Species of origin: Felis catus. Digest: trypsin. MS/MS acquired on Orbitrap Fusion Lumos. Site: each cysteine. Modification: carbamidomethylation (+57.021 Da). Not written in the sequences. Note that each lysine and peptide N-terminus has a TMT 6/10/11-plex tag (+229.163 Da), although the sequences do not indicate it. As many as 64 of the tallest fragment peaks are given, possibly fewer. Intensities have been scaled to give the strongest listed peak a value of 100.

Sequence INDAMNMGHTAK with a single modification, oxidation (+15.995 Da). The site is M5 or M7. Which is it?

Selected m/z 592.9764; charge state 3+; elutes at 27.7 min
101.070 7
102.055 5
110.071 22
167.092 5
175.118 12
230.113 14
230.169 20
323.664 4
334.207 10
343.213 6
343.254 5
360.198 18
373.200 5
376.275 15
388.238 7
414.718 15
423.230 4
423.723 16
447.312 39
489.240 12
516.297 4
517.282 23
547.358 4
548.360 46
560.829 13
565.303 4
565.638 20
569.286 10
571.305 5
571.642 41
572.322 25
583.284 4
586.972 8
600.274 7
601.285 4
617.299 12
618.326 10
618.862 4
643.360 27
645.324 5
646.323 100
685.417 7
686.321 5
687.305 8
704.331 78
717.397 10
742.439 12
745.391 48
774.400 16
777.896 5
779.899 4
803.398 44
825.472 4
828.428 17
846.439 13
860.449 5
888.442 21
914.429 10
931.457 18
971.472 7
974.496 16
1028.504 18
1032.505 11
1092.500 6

b5 at 774.400 and b6 at 888.442 can be explained by M7 but not by M5. The modification is located at M7, i.e. INDAMNM[+15.9949]GHTAK.

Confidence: 99%
Annotation: 110.07 [imm(H)]; 230.17 [intact tag]; 334.21 [y4-H2O²⁺]; 343.21 [y4²⁺]; 343.25 [b1]; 376.28 [y1]; 447.31 [y2]; 548.36 [y3]; 571.64 [precursor-CH4SO³⁺]; 572.32 [b3]; 586.97 [precursor-H2O³⁺]; 643.36 [b4]; 685.42 [y4]; 742.44 [y5]; 774.40 [b5]; 825.47 [y6-CH4SO]; 860.45 [a6]; 888.44 [b6]; 1028.50 [b8-CH4SO]; 1092.50 [b8]